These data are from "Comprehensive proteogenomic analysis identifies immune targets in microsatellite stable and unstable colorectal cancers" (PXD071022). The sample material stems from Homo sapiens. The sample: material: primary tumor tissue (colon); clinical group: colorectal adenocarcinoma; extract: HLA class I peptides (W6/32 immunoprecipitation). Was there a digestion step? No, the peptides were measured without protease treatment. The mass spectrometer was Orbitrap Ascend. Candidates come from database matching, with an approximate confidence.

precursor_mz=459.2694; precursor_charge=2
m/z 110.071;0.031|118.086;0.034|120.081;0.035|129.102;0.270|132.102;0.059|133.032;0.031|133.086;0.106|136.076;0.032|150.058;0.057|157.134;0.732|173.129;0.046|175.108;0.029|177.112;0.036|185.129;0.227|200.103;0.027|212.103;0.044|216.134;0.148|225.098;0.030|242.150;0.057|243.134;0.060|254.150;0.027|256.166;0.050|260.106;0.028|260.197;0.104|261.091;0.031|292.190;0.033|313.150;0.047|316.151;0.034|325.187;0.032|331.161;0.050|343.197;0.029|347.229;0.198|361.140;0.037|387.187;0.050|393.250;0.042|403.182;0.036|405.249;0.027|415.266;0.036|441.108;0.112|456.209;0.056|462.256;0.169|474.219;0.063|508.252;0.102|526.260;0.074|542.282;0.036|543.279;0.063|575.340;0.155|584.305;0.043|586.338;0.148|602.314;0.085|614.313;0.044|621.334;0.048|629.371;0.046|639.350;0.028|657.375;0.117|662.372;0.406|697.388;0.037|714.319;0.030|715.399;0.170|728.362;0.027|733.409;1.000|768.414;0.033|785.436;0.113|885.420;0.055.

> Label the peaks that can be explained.
m/z 733.409: y7
m/z 157.134: a2
m/z 662.372: y6
m/z 185.129: b2
m/z 347.229: y3
m/z 715.399: y7-18
m/z 462.256: y4
m/z 575.340: y5
m/z 216.134: internal-SK
m/z 260.197: y2
m/z 132.102: y1
m/z 256.166: b3
m/z 387.187: internal-ASID
m/z 331.161: internal-DSK
m/z 313.150: internal-DSK-18
m/z 403.182: internal-SIDS
m/z 316.151: internal-SID
m/z 325.187: b4-18
m/z 343.197: b4

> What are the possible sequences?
{"ALASIDSKL": "high, 99%"}

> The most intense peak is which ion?
m/z 733.409 is identified as y7, representing the last 7 residues (ASIDSKL), charge 1+.

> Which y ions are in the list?
y1, y2, y3, y4, y5, y6 and y7.